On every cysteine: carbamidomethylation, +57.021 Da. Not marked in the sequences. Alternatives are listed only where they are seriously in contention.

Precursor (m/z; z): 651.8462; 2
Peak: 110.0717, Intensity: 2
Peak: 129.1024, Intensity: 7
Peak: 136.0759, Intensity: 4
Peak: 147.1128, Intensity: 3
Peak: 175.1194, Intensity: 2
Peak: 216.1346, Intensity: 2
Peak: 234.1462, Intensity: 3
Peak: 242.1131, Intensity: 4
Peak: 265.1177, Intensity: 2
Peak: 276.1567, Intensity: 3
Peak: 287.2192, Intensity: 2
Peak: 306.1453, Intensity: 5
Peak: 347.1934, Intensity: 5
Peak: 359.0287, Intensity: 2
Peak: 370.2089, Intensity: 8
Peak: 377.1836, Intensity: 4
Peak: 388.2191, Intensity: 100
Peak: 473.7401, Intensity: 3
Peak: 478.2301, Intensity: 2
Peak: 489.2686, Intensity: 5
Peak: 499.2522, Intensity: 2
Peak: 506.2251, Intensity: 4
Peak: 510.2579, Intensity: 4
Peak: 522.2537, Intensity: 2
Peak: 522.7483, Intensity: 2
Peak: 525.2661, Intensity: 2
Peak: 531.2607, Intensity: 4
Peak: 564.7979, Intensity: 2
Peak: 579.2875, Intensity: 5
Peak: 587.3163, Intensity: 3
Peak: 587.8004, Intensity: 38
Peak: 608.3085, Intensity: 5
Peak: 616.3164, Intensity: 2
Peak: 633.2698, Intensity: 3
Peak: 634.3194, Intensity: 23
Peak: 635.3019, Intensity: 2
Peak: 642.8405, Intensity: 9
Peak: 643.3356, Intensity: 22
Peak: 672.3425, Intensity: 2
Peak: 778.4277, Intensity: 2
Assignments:
ion	m/z
y1 +K	147.1128
y4 +E(+21.98)NL	525.2661
b6	778.4277
b8(2+) +E(+21.98)N	522.2537
y1-H2O	129.1024
y9-H2O(2+)	564.7979
precursor-H2O(2+)	642.8405
precursor-NH3(2+)	643.3356
Imm-H	110.0717
Proposed peptide: RLNKHEENLK plus a sodium ion in place of a proton (+21.982 Da), site not determined (confidence 30%); or anything else (confidence 70%)

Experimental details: Source species: Homo sapiens. Experimental condition: material: cells; extract: anti-Flag immunoprecipitation. Proteins were proteolysed with trypsin. MS2 spectra: HCD, acquired on Q Exactive HF.